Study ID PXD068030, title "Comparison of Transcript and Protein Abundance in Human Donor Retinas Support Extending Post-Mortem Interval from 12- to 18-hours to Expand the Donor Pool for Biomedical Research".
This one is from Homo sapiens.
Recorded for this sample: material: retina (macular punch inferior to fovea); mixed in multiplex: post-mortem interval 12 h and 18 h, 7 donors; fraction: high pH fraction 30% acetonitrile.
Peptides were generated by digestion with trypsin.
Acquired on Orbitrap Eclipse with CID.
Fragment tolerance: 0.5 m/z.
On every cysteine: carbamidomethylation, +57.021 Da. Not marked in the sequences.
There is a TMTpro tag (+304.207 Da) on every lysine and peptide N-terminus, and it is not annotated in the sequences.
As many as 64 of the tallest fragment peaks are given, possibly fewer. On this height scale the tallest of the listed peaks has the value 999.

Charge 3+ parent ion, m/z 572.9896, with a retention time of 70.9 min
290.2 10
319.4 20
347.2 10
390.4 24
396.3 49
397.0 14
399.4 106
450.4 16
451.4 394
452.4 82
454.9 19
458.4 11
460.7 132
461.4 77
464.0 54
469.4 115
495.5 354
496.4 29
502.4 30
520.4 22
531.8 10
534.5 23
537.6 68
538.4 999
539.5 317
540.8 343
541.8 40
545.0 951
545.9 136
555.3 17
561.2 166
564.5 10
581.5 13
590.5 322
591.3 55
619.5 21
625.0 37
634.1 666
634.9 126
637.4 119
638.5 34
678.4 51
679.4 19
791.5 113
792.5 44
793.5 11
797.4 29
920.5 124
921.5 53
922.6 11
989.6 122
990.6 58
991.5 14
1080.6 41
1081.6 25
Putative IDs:
  MELLECVSK (confidence 0.99)
Modified residues: only the fixed ones
Molecular formula: C62[13C]14H131N13[15N]4O22S2
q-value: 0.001
Protein match: Retinoschisin (RS1, O15537)
Protein positions: 214-222
Observed mass: 1715.947 Da
Peaks accounted for: 538.4 = y2+, 634.1 = b8++, 451.4 = y1+, 540.8 = b6++, 590.5 = b7++, 539.5 = y2+ M+1, 460.7 = b5++, 920.5 = b5+, 637.4 = y3+, 791.5 = b4+, 399.4 = y4++, 452.4 = y1+ M+1, 464.0 = y5++, 921.5 = b5+ M+1, 678.4 = b3+, 396.3 = b4++, 792.5 = b4+ M+1, 1080.6 = b6+, 625.0 = b8-H2O++, 638.5 = y3+ M+1, 797.4 = y4+, 1081.6 = b6+ M+1, 390.4 = y4-H2O++, 619.5 = y3-H2O+, 319.4 = y3++, 679.4 = b3+ M+1